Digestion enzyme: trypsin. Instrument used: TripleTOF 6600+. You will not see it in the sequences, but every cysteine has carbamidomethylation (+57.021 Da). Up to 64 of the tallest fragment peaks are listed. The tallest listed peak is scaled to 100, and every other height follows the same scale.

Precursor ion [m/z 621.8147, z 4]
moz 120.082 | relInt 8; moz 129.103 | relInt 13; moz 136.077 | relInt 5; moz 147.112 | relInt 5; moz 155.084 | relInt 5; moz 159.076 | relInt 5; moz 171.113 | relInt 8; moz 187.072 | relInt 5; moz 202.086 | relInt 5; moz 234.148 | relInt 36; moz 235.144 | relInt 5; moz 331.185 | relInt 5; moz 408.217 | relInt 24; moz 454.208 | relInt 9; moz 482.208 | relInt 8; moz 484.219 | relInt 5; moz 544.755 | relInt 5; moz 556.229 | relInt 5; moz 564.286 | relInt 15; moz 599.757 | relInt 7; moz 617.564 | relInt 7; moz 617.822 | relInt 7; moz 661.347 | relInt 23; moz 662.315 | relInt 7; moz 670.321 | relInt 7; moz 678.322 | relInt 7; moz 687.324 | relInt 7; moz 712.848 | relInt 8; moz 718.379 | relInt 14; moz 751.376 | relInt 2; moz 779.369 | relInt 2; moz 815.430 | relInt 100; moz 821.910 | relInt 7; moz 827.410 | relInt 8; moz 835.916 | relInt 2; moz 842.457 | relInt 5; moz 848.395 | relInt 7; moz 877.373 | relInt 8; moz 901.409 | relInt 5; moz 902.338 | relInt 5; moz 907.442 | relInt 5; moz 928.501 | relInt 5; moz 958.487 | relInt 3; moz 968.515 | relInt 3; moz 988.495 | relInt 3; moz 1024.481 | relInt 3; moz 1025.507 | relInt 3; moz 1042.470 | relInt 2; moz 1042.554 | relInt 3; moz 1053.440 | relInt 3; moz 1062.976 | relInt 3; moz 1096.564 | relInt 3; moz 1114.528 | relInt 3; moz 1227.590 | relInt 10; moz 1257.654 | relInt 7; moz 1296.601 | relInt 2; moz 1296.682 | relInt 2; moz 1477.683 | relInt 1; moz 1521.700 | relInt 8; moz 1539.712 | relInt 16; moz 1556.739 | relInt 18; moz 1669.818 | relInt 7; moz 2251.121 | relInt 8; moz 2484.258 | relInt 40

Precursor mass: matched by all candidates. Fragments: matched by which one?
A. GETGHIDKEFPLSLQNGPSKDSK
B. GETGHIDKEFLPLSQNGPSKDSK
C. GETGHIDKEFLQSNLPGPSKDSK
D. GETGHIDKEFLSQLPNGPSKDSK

Candidate C. The b and y ion matches total 10 for A, 12 for B, 19 for C and 13 for D.

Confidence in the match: 0.99
Identified fragments: 147.112: y(1); 234.148: y(2); 661.347: y(6); 331.185: y(6)++; 718.379: y(7); 815.430: y(8); 408.217: y(8)++; 928.501: y(9); 1042.554: y(10); 1257.654: y(12); 187.072: b(2); 482.208: b(5); 484.219: b(9)++; 1114.528: b(10); 1227.590: b(11); 678.322: b(12)++; 1556.739: b(14); 1669.818: b(15); 2251.121: b(21); 129.103: y(1)-H2O; 1025.507: y(10)-NH3; 712.848: b(13)-H2O++; 1539.712: b(14)-NH3; 159.076: a(2); 454.208: a(5); 617.564: prec-NH3++++; 2484.258: prec; 120.082: imm. F